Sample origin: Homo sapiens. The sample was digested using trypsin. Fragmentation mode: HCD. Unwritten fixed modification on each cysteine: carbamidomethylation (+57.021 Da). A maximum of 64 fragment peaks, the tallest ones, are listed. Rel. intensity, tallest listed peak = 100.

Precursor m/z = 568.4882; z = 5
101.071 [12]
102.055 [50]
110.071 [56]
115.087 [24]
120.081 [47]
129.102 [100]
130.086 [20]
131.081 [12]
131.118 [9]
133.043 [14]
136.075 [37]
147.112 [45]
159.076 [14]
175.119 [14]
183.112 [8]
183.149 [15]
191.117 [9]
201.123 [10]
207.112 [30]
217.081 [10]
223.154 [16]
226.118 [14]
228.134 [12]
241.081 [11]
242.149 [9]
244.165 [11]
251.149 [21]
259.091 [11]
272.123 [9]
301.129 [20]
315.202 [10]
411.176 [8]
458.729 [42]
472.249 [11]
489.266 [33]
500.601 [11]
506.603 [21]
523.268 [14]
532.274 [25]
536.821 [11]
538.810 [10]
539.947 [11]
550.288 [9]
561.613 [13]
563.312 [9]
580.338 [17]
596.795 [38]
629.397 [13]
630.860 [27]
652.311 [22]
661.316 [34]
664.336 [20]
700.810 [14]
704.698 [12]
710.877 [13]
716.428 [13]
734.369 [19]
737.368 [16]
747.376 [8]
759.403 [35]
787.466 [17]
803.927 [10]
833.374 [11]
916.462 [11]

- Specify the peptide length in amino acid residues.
  Length: 25 residues.

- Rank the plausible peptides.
  HIKEEPLSEEEPCTSTAIASPEKKK, firm, 99%

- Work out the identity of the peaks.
  102.06 is imm(E) | 110.07 is imm(H) | 129.10 is y1-H2O | 130.09 is y1-NH3 | 133.04 is imm(C(cam)) | 147.11 is y1 | 223.15 is a2 | 251.15 is b2 | 315.20 is y5++ | 506.60 is y14+++ | 523.27 is b9-H2O++ | 532.27 is b9++ | 536.82 is y10++ | 580.34 is y11++ | 596.80 is b10++ | 629.40 is y5 | 630.86 is y12++ | 652.31 is b11-H2O++ | 661.32 is b11++ | 710.88 is y13++ | 716.43 is y6 | 759.40 is y14++ | 787.47 is y7

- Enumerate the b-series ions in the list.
  b2, b9, b10 and b11.